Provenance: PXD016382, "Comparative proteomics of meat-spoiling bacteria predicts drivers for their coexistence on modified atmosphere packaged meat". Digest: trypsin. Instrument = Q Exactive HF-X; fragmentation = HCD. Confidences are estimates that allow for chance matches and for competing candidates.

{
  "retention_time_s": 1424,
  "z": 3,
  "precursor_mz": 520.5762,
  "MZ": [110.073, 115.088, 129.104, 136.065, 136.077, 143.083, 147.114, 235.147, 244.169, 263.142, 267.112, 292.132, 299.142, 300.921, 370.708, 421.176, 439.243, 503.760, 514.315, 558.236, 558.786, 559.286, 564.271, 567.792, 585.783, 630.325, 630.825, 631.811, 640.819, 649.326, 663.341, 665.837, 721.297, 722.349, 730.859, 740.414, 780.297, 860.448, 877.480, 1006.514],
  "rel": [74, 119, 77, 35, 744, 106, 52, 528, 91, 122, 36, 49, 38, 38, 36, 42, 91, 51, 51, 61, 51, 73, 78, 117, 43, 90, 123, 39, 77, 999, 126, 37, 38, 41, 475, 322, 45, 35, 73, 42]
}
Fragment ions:
110.073	H immonium
129.104	y1-H2O
147.114	y1
564.271	y5
663.341	y6
780.297	b7-H2O
Interpretation: NHENTDSVVSNDTK (confidence 60%); alternatively something unlisted (confidence 40%)
Precursor neutral mass: 1558.707 Da